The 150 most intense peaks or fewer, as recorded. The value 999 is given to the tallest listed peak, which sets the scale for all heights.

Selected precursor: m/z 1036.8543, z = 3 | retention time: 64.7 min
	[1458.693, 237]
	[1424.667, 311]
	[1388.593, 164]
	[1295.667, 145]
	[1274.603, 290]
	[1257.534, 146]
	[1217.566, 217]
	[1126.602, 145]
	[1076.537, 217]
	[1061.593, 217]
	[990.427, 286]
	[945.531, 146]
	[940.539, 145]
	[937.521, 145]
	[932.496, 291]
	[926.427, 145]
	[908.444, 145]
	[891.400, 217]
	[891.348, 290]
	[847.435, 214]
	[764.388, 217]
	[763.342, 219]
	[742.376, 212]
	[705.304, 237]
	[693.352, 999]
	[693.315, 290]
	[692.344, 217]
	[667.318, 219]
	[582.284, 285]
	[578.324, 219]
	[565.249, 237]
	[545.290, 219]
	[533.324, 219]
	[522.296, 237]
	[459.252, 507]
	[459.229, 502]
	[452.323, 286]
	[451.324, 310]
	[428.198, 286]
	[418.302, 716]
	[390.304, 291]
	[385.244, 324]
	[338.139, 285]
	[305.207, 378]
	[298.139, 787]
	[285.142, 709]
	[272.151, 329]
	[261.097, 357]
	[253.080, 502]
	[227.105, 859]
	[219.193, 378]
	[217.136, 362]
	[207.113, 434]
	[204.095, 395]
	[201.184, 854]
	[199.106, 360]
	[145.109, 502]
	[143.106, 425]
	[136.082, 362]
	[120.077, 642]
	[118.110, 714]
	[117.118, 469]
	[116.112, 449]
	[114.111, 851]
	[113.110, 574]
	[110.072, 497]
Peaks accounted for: 459.252 [y3 +FHR]; 705.304 [y5 +MD]; 990.427 [y8 +VEG]; 1217.566 [y10 +NL]; 1274.603 [y11 +G]; 1458.693 [y13 +AL]; 418.302 [b1 +(itraq8)-I]; 578.324 [b2 +C(cam)]; 693.352 [b3 +D]; 847.435 [b5 +PG]; 1295.667 [b9]; 390.304 [a1]; 298.139 [int PEA]; 582.284 [int PEALGN]; 110.072 [immonium H]; 113.110 [reporter ion]; 114.111 [reporter ion]; 116.112 [reporter ion]; 117.118 [reporter ion]; 118.110 [reporter ion]
Top hit: (itraq8)-IC(cam)DPGLTSFEPEALGNLVEGMDFHR (confidence 90%)
PTMs: an iTRAQ 8-plex tag on the N-terminus and carbamidomethylation on C2
Elemental formula: C129[13C]7H210N35[15N]O43S2
Calculated monoisotopic mass: 3107.4999 Da
Precursor mass error: +13.2 ppm
Intensity explained: 38%
Cleavages seen: 11 of 24
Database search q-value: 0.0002
Source protein: Calcium/calmodulin-dependent protein kinase type II subunit beta (Camk2b, P08413)
Neutral mass: 3107.541 Da
Order taken from the database: P4-G5, L6-F9, E10-E12, A13-L14, N16-L17, V18-G20, M21-D22, F23-R25

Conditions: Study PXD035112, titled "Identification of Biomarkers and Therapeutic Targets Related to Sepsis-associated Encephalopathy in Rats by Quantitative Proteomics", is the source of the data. The sample is from Rattus norvegicus. The sample: strain: Sprague-Dawley; material: whole brain tissue; time: 24 h after surgery; mixed groups: cecal ligation and puncture sepsis and sham surgery. Proteolysis was carried out with trypsin. Measured on TripleTOF 5600.